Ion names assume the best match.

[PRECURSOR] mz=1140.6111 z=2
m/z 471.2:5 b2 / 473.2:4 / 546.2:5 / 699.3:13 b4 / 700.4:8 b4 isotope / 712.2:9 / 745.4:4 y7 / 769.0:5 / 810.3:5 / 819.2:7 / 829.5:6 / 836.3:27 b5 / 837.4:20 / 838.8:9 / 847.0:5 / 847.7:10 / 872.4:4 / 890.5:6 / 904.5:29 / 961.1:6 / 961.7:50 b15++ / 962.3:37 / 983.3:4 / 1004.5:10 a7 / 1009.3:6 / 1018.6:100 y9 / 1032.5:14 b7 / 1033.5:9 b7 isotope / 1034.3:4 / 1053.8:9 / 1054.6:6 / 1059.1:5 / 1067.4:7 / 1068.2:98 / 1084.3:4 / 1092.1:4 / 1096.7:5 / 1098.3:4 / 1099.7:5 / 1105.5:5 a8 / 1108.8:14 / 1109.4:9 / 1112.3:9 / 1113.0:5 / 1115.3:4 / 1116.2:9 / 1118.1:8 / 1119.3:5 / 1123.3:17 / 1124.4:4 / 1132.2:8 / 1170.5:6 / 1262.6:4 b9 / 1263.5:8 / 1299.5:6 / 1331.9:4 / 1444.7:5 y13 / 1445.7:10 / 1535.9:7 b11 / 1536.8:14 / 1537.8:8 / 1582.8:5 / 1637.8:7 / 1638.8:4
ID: (tmt)-LQVEHPVTEC(cam)ITGLDLVQ
Assignment confidence: very strong, 99%
Modified residues: a TMT 6/10/11-plex tag on the N-terminus and carbamidomethylation on C10; Formula: C97[13C]4H167N24[15N]O32S; Theoretical neutral mass: 2279.2034 Da; Error: +1.9 ppm; Taxon: Homo sapiens; Peptide ends: one end was not made by the enzyme

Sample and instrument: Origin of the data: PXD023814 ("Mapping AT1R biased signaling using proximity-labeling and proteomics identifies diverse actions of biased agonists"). Material from Homo sapiens was analysed. Digestion protease: trypsin. Fragment ions were generated by CID. Fragments were measured at unit resolution, so match them within 0.5 m/z.